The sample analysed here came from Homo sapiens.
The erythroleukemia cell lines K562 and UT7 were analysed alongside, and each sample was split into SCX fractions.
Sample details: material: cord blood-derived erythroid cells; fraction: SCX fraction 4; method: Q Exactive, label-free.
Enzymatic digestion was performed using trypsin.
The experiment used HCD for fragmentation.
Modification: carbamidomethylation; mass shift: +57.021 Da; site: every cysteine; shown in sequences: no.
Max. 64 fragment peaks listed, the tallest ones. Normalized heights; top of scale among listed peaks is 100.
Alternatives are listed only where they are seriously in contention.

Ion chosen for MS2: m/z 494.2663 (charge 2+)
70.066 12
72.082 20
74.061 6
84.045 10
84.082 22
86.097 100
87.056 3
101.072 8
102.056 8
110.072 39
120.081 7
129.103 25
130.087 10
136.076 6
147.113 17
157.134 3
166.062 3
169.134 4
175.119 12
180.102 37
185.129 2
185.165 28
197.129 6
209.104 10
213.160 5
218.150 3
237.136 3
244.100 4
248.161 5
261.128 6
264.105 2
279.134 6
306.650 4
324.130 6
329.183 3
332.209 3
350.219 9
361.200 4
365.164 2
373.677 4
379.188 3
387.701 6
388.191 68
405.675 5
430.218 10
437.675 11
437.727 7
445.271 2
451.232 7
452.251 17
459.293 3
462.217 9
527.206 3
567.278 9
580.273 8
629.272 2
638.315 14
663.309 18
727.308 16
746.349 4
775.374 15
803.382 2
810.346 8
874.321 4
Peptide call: LVHAN[Deamidated]FGTK [99%]
Calculated mass: 986.5185 Da
Protein: Transferrin receptor protein 1 (TFRC, P02786)
Location: 232-240
Protein's organism: Homo sapiens
Residues whose order the peaks leave open: F6-G7
Fragment assignments:
70.066 12 n/a
72.082 20 immonium V
74.061 6 immonium T
84.045 10 n/a
84.082 22 immonium K-NH3
86.097 100 immonium L/I
87.056 3 n/a
101.072 8 n/a
102.056 8 n/a
110.072 39 immonium H
120.081 7 immonium F
129.103 25 y1-H2O
130.087 10 y1-NH3
136.076 6 n/a
147.113 17 y1
157.134 3 n/a
166.062 3 n/a
169.134 4 n/a
175.119 12 n/a
180.102 37 n/a
185.129 2 n/a
185.165 28 a2
197.129 6 n/a
209.104 10 int HA
213.160 5 b2
218.150 3 n/a
237.136 3 int VH
244.100 4 n/a
248.161 5 y2
261.128 6 n/a
264.105 2 n/a
279.134 6 n/a
306.650 4 n/a
324.130 6 int HAN[Deamidated]
329.183 3 n/a
332.209 3 b3-H2O
350.219 9 b3
361.200 4 n/a
365.164 2 n/a
373.677 4 n/a
379.188 3 y7-H2O²⁺
387.701 6 n/a
388.191 68 y7²⁺
405.675 5 n/a
430.218 10 n/a
437.675 11 n/a
437.727 7 y8²⁺
445.271 2 n/a
451.232 7 n/a
452.251 17 y4
459.293 3 n/a
462.217 9 n/a
527.206 3 n/a
567.278 9 y5
580.273 8 n/a
629.272 2 n/a
638.315 14 y6
663.309 18 n/a
727.308 16 n/a
746.349 4 n/a
775.374 15 y7
803.382 2 n/a
810.346 8 n/a
874.321 4 n/a